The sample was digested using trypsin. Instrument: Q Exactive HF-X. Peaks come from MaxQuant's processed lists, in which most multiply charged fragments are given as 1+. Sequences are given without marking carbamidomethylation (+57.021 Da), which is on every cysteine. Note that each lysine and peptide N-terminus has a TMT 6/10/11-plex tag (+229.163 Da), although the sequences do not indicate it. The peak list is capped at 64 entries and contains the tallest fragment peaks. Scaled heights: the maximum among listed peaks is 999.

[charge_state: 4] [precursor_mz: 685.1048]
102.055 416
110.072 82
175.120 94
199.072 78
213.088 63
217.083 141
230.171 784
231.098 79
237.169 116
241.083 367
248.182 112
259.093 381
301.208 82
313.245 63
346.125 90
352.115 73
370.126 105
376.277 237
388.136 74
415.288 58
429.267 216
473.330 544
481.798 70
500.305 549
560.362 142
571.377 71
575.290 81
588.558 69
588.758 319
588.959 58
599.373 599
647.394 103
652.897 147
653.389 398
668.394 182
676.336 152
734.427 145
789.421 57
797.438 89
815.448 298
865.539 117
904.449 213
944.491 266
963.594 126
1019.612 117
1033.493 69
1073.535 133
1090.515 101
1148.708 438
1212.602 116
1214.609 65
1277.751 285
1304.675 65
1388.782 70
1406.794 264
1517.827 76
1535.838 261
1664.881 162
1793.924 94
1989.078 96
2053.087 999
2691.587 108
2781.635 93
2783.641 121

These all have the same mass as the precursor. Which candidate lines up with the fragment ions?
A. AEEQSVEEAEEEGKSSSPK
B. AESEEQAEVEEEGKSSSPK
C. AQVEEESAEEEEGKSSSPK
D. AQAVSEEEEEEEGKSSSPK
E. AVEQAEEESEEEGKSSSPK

Choose D, AQAVSEEEEEEEGKSSSPK.

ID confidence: 99%
Fragment ions: 102.055: immonium E | 199.072: internal SE-H2O | 217.083: internal SE | 230.171: tag ion | 231.098: internal EE-CO | 237.169: y2++ | 241.083: internal EE-H2O | 259.093: internal EE | 301.208: b1 | 346.125: internal SEE | 370.126: internal EEE-H2O | 376.277: y1 | 388.136: internal EEE | 415.288: internal GK | 429.267: b2 | 473.330: y2 | 500.305: b3 | 560.362: y3 | 571.377: a4 | 599.373: b4 | 647.394: y4 | 668.394: b5-H2O | 734.427: y5 | 797.438: b6-H2O | 815.448: b6 | 944.491: b7 | 1073.535: b8 | 1148.708: y7 | 1277.751: y8 | 1388.782: y9-H2O | 1406.794: y9 | 1517.827: y10-H2O | 1535.838: y10 | 1664.881: y11 | 1793.924: y12